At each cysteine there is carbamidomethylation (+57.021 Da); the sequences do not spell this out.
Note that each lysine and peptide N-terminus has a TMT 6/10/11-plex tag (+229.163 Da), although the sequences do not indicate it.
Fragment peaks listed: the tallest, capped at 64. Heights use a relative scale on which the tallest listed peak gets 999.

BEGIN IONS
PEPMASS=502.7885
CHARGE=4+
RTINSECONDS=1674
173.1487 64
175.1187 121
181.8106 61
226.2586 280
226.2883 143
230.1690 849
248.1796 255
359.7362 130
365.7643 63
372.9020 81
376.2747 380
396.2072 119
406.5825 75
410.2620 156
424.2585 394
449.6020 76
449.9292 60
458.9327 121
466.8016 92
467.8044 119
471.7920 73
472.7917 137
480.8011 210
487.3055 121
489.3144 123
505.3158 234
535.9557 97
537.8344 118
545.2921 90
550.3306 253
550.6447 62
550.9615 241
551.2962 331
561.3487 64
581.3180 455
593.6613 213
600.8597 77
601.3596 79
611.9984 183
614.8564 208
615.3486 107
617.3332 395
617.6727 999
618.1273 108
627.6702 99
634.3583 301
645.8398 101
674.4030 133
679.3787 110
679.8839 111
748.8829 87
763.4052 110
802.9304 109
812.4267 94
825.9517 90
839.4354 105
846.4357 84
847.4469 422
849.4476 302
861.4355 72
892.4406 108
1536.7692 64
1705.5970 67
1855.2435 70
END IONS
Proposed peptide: MKELREEEEK
Confidence: very strong, 99%
Other contenders: -
PTMs: only the fixed ones
Elemental formula: C78[13C]12H153N18[15N]3O27S
Matched intensity: 42%
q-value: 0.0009
Source protein: Zinc finger matrin-type protein 2 (ZMAT2, Q96NC0)
Protein positions: 146-155
Protein's organism: Homo sapiens
Precursor neutral mass: 2007.125 Da
Order taken from the database: M1-K2
What each peak is: y1 at 376.2747; y2 at 505.3158; y3 at 634.3583; y4 at 763.4052; y5 at 892.4406; y7++ at 581.3180; y8++ at 645.8398; b2++ at 359.7362; b3++ at 424.2585; b4++ at 480.8011; b5+++ at 372.9020; b7+++ at 458.9327; y2-H2O at 487.3055; y3-NH3 at 617.3332; b4-H2O++ at 471.7920; b5-NH3++ at 550.3306; b6-NH3++ at 614.8564; b7-NH3++ at 679.3787; tag ion at 230.1690; b7-NH3++ 13C at 679.8839

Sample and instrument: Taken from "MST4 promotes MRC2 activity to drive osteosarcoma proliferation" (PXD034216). The origin of the sample is Homo sapiens. Experimental condition: strain: SaOS-2; material: osteosarcoma cells; tmt mix: MST4 overexpression and empty vector control, three replicates each. Digestion of the proteins employed trypsin. The spectra come from Orbitrap Fusion, and fragmentation was by HCD.